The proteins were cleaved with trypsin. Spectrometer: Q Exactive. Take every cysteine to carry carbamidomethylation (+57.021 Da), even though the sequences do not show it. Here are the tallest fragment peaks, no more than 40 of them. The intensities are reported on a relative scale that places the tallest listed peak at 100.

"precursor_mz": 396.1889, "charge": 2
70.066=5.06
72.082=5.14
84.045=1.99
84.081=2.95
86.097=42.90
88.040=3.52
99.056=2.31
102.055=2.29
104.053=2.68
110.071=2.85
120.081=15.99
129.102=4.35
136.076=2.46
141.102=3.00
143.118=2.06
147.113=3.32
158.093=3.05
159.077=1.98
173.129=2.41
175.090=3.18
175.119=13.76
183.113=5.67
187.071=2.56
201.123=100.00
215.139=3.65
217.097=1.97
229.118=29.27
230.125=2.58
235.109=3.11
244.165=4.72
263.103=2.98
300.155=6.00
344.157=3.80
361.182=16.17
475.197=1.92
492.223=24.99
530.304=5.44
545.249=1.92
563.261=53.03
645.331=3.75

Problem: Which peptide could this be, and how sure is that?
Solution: DLAMGER (prob. 95%)

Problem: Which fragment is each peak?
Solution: y1+ (175.119), y3+ (361.182), y4+ (492.223), y5+ (563.261), b2+ (229.118), b3+ (300.155), y1-NH3+ (158.093), y3-NH3+ (344.157), y4-NH3+ (475.197), y5-H2O+ (545.249), a1+ (88.040), a2+ (201.123), internal GE-CO (159.077), internal GE (187.071), immonium E-H2O (84.045), immonium L/I (86.097), immonium E (102.055), immonium M (104.053)

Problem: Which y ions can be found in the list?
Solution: y1, y3, y4 and y5.

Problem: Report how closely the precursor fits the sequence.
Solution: The mass error is -1.4 ppm, as the calculated m/z is 396.1894.

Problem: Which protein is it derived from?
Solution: Probable cytosol aminopeptidase (pepA, A0ABX6EDY8, Methylocystis rosea), residues 38 to 44.

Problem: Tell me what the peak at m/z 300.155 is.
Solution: At m/z 300.155: b3+, corresponding to the first 3 residues (DLA), charge 1+.